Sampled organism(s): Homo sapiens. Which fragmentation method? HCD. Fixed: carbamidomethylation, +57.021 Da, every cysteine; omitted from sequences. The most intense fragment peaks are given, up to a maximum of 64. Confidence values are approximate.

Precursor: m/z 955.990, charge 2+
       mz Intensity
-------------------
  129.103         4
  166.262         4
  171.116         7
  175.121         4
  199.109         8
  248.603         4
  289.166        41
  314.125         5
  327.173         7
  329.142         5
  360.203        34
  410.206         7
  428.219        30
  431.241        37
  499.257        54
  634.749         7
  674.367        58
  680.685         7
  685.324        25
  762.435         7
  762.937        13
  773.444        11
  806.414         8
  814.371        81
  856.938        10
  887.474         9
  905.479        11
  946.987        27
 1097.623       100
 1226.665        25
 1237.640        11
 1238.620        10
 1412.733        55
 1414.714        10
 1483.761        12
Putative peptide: TPTQAGEEPLNVGSVAAGGR (99%)
Explained intensity: 88%
Source protein: Histidine--tRNA ligase, mitochondrial (HARS2, P49590)
Location: 344-363
Order not fixed by the main ion series: G6-E7, P9-L10, G13-V15
Fragment assignments: 175.121: y1; 289.166: y3; 360.203: y4; 431.241: y5; 674.367: y8; 773.444: y9; 887.474: y10; 1097.623: y12; 1226.665: y13; 1412.733: y15; 1483.761: y16; 806.414: y17++; 856.938: y18++; 905.479: y19++; 199.109: b2; 428.219: b4; 499.257: b5; 685.324: b7; 814.371: b8; 410.206: b4-H2O; 171.116: a2; 946.987: precursor-H2O++; 327.173: int PTQ